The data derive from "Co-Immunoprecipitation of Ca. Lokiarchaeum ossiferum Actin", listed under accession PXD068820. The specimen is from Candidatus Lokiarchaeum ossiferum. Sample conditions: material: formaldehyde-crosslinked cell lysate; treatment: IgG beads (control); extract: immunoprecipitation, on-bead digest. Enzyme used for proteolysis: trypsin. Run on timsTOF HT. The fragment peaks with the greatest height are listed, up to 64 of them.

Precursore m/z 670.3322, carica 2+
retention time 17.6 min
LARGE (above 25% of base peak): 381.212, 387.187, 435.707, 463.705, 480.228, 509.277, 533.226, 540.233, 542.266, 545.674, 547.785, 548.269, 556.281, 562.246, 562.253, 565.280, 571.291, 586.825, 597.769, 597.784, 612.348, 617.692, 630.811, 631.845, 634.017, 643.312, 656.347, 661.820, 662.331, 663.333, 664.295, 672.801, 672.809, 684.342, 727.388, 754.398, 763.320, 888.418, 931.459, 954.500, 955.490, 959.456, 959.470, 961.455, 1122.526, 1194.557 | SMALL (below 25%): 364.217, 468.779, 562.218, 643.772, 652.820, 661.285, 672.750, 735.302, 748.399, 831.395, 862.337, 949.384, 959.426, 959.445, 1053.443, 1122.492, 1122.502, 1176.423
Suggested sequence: RNDIGSTSGAYAK - almost certain, 99%
Mods: none | Elemental formula: C55H90N18O21 | Calculated monoisotopic mass: 1338.6528 Da | Protein: Orotidine 5'-phosphate decarboxylase (pyrF, A0ABY6I268) | Protein positions: 105-117 | Order taken from the database: R1-D3, I4-G5, T7-S8, A12-K13
Peak labels: y3 at 381.212, b9-H2O++ at 435.707, b10++ at 480.228, y5 at 509.277, b5 at 556.281, b6 at 643.312, p-NH3++ at 661.820, b8 at 831.395, b9 at 888.418, a10 at 931.459, y10 at 954.500, b10 at 959.456, b11 at 1122.526